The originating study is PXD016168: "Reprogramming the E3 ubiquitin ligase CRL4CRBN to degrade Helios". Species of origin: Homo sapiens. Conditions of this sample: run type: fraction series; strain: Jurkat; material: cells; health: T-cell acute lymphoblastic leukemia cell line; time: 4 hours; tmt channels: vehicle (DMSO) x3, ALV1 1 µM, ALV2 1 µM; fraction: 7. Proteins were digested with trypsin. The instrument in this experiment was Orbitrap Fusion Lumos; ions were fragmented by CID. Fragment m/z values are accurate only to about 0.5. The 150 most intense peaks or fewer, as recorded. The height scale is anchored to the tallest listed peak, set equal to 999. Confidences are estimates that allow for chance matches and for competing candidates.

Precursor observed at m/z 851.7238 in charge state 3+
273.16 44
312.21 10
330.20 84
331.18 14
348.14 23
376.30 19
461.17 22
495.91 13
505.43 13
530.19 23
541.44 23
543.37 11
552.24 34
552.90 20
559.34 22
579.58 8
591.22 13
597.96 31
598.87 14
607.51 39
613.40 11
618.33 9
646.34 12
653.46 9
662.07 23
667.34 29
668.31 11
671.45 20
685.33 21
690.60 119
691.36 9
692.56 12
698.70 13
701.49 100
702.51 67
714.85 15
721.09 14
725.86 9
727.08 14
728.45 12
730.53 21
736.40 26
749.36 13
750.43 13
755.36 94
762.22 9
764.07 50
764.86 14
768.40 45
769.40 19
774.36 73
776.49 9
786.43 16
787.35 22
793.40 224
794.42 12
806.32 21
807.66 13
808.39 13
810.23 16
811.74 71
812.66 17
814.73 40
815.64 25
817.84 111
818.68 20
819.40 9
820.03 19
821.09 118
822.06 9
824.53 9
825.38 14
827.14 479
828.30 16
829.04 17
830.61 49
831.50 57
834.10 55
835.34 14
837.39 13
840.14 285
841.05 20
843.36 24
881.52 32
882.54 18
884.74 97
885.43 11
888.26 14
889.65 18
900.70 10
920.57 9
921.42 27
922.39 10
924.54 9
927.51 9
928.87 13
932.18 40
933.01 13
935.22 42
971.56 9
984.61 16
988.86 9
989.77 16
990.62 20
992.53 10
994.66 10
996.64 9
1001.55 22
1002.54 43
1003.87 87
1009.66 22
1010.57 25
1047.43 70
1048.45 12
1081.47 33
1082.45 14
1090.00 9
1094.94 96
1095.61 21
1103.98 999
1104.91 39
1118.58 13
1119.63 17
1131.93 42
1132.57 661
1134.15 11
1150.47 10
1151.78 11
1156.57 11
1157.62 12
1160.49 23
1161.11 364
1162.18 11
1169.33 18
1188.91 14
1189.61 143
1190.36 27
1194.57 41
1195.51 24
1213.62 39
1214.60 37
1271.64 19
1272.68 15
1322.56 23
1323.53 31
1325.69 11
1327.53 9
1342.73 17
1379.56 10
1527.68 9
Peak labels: y5 at 348.14 | y6 at 461.17 | y8 at 685.33 | b3 at 559.34 | b5 at 806.32 | b6 at 921.42 | b7 at 1081.47 | b8 at 1194.57 | b9 at 1322.56 | b10^2 at 690.60 | b11^2 at 764.07 | b13^2 at 884.74 | b15^2 at 1003.87 | b17^2 at 1103.98 | b18^2 at 1131.93 | b19^2 at 1160.49 | y4-H2O at 273.16 | y5-H2O at 330.20 | y7-H2O at 530.19 | y8-H2O at 667.34 | y9-H2O at 768.40 | y10-H2O at 881.52 | y13-H2O at 1213.62 | b17-H2O^2 or b17-NH3^2 at 1094.94 | y8-H2O 13C at 668.31 | y9-H2O 13C at 769.40 | y10-H2O 13C at 882.54 | b6 13C at 922.39 | b7 13C at 1082.45 | b8 13C at 1195.51
Assignment: (+229.16)-EAESC(+57.02)DC(+57.02)LQGFQLTHSLGGGTG, probability 0.99
Molecular formula: C102[13C]4H166N29[15N]O39S2 | Monoisotopic mass: 2552.1474 Da | Error: +0.8 ppm | Cleavages seen: 15 of 21 | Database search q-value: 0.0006 | Measured neutral mass: 2552.150 Da | Specificity: one end was not made by the enzyme